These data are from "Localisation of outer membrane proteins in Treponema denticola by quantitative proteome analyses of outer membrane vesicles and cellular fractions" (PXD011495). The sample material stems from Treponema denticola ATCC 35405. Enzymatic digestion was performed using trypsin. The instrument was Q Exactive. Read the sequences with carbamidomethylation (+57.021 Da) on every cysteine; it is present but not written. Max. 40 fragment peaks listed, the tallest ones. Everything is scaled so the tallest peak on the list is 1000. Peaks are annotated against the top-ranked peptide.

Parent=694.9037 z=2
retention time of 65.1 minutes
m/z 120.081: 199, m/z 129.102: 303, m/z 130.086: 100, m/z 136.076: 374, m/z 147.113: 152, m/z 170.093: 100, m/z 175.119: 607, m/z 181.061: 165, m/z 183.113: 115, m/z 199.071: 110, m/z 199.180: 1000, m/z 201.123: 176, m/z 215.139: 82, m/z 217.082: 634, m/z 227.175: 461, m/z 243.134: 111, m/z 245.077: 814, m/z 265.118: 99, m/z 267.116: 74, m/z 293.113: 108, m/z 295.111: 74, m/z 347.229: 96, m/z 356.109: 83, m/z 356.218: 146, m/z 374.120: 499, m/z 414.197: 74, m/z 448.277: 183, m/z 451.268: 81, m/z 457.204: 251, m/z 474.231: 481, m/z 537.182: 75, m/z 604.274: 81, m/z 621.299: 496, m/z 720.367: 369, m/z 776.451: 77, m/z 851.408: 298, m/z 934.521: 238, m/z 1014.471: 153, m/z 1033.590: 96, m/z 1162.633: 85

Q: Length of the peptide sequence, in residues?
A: It has 13 residues.

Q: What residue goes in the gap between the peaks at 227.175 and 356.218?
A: The spacing comes out at 129.043. That corresponds to glutamate (E), residue mass 129.043.

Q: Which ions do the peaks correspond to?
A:
  129.102 y1-H2O
  130.086 y1-NH3
  147.113 y1
  199.180 a2
  227.175 b2
  347.229 y3
  356.218 b3
  448.277 y4
  776.451 y7
  934.521 y9
  1033.590 y10
  1162.633 y11

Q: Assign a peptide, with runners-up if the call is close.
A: LIEVGTTNITSLK 0.99
Another precursor seems to contribute: DEEYMVFPSDR (2+, m/z 694.30): y1 175.119, b2 245.077, b3 374.120, y4 474.231, b4 537.182, y5 621.299, y6 720.367, y7 851.408, y8 1014.471